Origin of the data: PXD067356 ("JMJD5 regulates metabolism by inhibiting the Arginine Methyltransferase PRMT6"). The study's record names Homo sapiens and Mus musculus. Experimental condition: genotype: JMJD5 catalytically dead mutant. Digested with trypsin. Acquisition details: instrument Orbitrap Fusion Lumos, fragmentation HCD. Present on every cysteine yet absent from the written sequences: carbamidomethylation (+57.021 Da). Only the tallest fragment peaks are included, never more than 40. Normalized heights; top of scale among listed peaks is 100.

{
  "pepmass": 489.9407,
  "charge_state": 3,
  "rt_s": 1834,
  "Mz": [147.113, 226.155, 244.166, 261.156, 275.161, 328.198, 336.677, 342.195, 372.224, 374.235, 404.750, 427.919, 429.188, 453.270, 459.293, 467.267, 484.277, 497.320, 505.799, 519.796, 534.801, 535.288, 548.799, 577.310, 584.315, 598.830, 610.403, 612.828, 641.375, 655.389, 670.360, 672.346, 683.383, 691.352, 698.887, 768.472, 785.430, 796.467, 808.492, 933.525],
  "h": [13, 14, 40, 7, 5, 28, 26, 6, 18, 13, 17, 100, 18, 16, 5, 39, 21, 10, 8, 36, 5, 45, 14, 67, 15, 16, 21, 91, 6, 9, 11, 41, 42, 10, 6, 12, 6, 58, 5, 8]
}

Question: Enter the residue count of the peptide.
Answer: Peptide length = 13 residues.

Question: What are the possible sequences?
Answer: ADIRQVIHYGAPK (99%)

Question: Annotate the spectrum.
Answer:
147.113: y1
226.155: y2-H2O
244.166: y2
336.677: y6^2
342.195: b6^2
372.224: y4
427.919: y11^3
429.188: internal HYGA
467.267: b8^2
497.320: internal IRQV
535.288: y5
548.799: b9^2
577.310: b10^2
584.315: b5
612.828: b11^2
641.375: y11^2
655.389: a6
672.346: y6
683.383: b6
698.887: y12^2
768.472: a7
785.430: y7
796.467: b7
933.525: b8